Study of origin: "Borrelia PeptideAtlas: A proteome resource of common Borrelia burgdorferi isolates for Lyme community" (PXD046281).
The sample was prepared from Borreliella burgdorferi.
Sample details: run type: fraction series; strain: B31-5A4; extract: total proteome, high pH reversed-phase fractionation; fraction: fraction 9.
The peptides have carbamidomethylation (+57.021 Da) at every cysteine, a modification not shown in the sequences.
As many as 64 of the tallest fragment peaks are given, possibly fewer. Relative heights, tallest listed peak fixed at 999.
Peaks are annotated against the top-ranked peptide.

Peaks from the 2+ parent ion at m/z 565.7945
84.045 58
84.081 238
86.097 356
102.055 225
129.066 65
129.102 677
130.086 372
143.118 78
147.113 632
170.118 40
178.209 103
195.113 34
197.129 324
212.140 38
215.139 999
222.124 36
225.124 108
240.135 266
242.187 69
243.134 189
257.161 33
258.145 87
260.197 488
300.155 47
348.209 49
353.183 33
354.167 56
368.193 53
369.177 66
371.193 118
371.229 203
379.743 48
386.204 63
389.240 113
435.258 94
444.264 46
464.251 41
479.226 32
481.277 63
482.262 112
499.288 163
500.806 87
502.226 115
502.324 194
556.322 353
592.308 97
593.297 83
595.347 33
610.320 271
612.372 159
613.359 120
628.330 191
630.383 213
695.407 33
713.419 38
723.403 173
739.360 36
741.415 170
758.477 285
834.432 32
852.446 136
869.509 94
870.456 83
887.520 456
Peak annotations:
E-H2O immonium	84.05
K-NH3 immonium	84.08
L/I immonium	86.10
E immonium	102.06
y1-H2O	129.07
b2	242.19
b4-H2O	481.28
b4-NH3	482.26
b4	499.29
b5-H2O	610.32
b5	628.33
a6	713.42
b6-H2O	723.40
b6	741.42
b7-NH3	852.45
Suggested sequence: KLQEEIQNQ as its M+1 isotope
Probability: 75%
Lower-ranked matches: KLQEEIQNQ(+0.98), 5%; KLQEEIQN(+0.98)Q, 5%